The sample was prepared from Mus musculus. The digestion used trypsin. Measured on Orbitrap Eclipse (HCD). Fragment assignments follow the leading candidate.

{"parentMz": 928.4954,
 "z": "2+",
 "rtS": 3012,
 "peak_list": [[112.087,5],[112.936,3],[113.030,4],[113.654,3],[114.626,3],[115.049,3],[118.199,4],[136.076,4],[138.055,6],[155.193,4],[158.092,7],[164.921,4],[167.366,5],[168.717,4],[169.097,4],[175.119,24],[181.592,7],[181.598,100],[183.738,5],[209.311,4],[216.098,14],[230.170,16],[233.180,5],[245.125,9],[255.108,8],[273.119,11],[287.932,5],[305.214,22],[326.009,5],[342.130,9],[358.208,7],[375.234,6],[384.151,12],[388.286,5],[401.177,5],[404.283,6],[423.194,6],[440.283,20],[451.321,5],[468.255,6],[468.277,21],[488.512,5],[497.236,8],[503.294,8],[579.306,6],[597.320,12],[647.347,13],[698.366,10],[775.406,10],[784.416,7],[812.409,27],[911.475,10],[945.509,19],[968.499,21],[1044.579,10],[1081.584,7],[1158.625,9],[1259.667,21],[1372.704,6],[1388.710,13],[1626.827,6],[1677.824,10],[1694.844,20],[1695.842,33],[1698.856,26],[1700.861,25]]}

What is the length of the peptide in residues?
It contains 14 residues.

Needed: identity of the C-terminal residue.
Arginine (R)

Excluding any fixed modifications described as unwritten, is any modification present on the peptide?
Yes, record a TMTpro tag on the N-terminus.

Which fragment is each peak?
* 175.12 = y1 +R
* 375.23 = y3 +LS
* 503.29 = y4 +Q
* 647.35 = y6 +GS
* 775.41 = y7 +Q
* 945.51 = y9 +GI
* 1044.58 = y10 +V
* 1158.63 = y11 +N
* 1259.67 = y12 +T
* 1388.71 = y13 +E
* 468.28 = b1 +(+304.21)-Y
* 597.32 = b2 +E
* 698.37 = b3 +T
* 812.41 = b4 +N
* 911.48 = b5 +V
* 968.50 = b6 +G
* 1081.58 = b7 +I
* 158.09 = y1-NH3
* 245.13 = y2-NH3
* 358.21 = y3-NH3
* 579.31 = b2-H2O
* 440.28 = a1
* 784.42 = a4
* 255.11 = QGS-H2O internal
* 273.12 = QGS internal
* 401.18 = QGSQ internal
* 112.09 = imm(R-NH3)
* 136.08 = imm(Y)
* 305.21 = cleaved tag

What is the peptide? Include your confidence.
(+304.21)-YETNVGIQGSQLSR
Assignment confidence: 99%